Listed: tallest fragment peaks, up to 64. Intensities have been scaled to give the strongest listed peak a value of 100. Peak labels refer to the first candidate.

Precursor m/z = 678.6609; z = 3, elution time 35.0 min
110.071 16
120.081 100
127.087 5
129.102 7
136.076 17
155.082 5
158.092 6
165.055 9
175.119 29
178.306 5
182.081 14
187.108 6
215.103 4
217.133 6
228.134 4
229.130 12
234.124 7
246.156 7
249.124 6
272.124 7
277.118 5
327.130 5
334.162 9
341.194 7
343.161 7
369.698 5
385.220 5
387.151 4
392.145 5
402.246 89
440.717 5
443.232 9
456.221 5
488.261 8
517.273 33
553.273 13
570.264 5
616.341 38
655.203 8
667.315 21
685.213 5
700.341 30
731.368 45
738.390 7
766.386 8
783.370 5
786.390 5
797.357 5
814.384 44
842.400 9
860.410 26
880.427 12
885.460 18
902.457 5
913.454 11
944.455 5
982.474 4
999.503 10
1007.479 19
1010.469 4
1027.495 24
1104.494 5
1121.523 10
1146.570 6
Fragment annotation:
175.119: y1 +R
246.156: y2 +A
402.246: y4 +GV
517.273: y5 +D
616.341: y6 +V
731.368: y7 +D
860.410: y8 +E
1007.479: y9 +F
1121.523: y10 +N
488.261: b4
700.341: b6 +PD
814.384: b7 +N
913.454: b8 +V
1027.495: b9 +N
158.092: y1-NH3
229.130: y2-NH3
385.220: y4-NH3
842.400: y8-H2O
1104.494: y10-NH3
797.357: b7-NH3
1010.469: b9-NH3
217.133: a2
786.390: a7
885.460: a8
999.503: a9
187.108: internal DV-CO
215.103: internal DV
228.134: internal GVA
249.124: internal FE-CO
272.124: internal VDG
277.118: internal FE
327.130: internal PDN
341.194: internal PSR
343.161: internal DGVA
387.151: internal DVDG
392.145: internal FED
456.221: internal SRPD
553.273: internal PSRPD
667.315: internal PSRPDN
120.081: imm. F
Peptide: FPSRPDNVNFEDVDGVAR
Est. probability: 0.99
Formula: C88H132N26O30
Calculated monoisotopic mass: 2032.9603 Da
Mass error: +0.3 ppm
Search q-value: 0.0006
Observed mass: 2032.961 Da
Order taken from the database: F1-R4, P5-D6, G15-V16

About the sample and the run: The sample was sourced from Scylla paramamosain. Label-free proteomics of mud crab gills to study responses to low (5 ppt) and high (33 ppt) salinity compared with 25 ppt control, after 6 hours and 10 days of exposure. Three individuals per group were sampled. For digestion, trypsin was used. Instrument: Orbitrap Fusion Lumos; fragmentation: HCD.